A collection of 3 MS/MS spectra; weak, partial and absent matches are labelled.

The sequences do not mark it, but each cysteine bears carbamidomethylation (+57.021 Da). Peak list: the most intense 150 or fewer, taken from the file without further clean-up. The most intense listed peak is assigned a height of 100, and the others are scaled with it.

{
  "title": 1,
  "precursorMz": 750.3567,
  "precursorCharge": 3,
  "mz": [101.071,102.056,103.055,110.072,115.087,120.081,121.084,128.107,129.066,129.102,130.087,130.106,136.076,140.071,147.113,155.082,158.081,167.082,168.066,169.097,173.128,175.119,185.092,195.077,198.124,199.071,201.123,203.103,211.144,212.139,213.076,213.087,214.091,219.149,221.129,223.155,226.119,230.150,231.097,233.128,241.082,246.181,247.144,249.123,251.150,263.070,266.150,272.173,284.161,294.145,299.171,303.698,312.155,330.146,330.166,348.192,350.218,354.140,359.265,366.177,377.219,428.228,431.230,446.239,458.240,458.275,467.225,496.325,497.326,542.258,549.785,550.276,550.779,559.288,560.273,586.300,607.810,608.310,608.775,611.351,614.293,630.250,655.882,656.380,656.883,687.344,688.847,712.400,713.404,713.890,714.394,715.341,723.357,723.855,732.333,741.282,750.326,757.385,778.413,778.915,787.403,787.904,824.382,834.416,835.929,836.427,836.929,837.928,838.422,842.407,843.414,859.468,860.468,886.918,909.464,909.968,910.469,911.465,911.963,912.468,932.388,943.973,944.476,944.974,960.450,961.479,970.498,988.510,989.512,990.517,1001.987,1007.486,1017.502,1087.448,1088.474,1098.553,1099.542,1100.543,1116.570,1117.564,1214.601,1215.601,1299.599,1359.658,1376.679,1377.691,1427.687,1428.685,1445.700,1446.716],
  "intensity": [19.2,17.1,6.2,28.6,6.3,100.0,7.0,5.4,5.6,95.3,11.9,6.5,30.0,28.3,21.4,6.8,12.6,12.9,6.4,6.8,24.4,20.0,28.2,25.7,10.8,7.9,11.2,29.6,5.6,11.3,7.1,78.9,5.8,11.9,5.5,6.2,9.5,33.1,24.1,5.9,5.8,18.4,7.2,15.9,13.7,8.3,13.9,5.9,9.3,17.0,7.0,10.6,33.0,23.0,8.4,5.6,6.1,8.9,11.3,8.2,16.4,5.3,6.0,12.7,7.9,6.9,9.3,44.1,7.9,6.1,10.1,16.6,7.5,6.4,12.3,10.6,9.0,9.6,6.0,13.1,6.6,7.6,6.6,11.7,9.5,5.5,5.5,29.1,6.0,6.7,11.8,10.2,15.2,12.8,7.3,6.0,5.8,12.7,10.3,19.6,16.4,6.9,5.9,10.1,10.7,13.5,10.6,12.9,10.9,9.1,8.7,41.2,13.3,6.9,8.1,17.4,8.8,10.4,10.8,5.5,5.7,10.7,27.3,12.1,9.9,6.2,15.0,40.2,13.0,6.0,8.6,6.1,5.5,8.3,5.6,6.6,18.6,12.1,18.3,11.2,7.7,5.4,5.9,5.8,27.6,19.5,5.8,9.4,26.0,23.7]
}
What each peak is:
y1	147.113
y2	246.181
y3	359.265
y4	496.325
y5	611.351
y6	712.400
y7	859.468
y8	988.510
y9	1116.570
y11	1376.679
y11(2+)	688.847
y14(2+)	886.918
y15(2+)	960.450
b2	231.097
b3	330.166
y1-H2O	129.102
y1-NH3	130.087
y6-NH3(2+)	348.192
y8-H2O	970.498
y9-H2O	1098.553
y9-NH3	1099.542
y9-H2O(2+)	549.785
y9-NH3(2+)	550.276
y11-NH3	1359.658
y12-H3PO4	1445.700
y12-H3PO4(2+)	723.357
y13-H3PO4(2+)	787.403
y14-H3PO4(2+)	837.928
y15-H3PO4(2+)	911.465
b2-H2O	213.087
b3-H2O	312.155
b5-H2O	560.273
a1	102.056
a2	203.103
int. TV-CO	173.128
int. TV	201.123
int. TK-H2O	212.139
int. VF-CO	219.149
int. FT-CO	221.129
int. HL-CO	223.155
int. TK	230.150
int. VF	247.144
int. FT	249.123
int. HL	251.150
int. HLV	350.218
int. TDH	354.140
int. DHL	366.177
int. FTK	377.219
int. TDHL	467.225
immonium Q	101.071
immonium H	110.072
immonium F	120.081
immonium Y	136.076
immonium F+i	121.084
y1-H2O+i	130.106
b2-H2O+i	214.091
y4+i	497.326
y9-NH3(2+)+i	550.779
y6+i	713.404
y12-H3PO4(2+)+i	723.855
y13-H3PO4(2+)+i	787.904
y14-H3PO4(2+)+i	838.422
y7+i	860.468
y15-H3PO4(2+)+i	911.963
y15-H3PO4(2+)+2i	912.468
y8+i	989.512
y8+2i	990.517
y9-NH3+i	1100.543
y9+i	1117.564
y11+i	1377.691
y12-H3PO4+i	1446.716
Putative IDs: {"ETVFTKS(ph)PYQEFTDHLVK": "99%"}
Species: Homo sapiens

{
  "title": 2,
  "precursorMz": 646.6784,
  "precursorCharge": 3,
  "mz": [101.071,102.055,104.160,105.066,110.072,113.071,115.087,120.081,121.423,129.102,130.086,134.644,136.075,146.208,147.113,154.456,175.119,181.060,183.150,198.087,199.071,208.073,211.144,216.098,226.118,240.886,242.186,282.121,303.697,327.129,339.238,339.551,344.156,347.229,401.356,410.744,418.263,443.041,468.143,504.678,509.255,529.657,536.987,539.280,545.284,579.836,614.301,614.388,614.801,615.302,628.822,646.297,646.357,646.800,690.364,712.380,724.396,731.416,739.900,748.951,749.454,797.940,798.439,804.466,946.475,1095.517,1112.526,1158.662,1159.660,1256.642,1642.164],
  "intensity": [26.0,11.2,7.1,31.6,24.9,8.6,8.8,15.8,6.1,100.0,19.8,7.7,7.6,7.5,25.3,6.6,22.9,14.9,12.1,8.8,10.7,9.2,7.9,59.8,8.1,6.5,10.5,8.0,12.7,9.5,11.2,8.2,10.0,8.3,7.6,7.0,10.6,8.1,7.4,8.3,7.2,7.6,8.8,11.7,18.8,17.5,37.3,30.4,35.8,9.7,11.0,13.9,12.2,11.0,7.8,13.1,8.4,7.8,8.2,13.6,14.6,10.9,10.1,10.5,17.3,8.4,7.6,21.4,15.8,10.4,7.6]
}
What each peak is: no assignments
Putative IDs: unidentified

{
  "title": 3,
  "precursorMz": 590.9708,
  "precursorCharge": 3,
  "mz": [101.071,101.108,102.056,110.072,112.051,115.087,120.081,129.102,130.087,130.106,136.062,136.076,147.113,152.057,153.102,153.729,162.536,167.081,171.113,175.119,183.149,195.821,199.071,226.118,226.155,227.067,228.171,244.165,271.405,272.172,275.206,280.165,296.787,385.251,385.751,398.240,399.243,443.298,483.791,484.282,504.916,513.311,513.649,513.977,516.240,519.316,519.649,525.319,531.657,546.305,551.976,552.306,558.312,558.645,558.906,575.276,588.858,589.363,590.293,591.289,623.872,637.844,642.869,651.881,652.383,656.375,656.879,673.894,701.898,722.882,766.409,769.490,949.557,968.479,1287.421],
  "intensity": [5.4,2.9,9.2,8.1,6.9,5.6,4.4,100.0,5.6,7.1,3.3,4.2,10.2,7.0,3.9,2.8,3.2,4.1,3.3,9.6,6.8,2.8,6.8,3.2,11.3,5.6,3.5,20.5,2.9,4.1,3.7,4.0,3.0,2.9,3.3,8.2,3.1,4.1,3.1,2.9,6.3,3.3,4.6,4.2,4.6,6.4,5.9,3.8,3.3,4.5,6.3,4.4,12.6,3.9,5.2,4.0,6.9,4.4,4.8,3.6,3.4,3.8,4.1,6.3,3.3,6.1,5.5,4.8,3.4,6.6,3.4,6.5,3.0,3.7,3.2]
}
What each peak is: no assignments
Putative IDs: unknown

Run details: Organism: Homo sapiens. The study examines the signalling pathways downstream of the mammalian 3' end processing factor CFIm. Human cell lines with siRNA knockdown or stable overexpression of CFIm25 (NUDT21) or CFIm68 (CPSF6) were profiled by multi-omics, including TMT-labelled proteome and phosphoproteome analysis. These runs are phosphopeptide-enriched TMT pools that each combine several conditions. Data acquired on Q Exactive HF.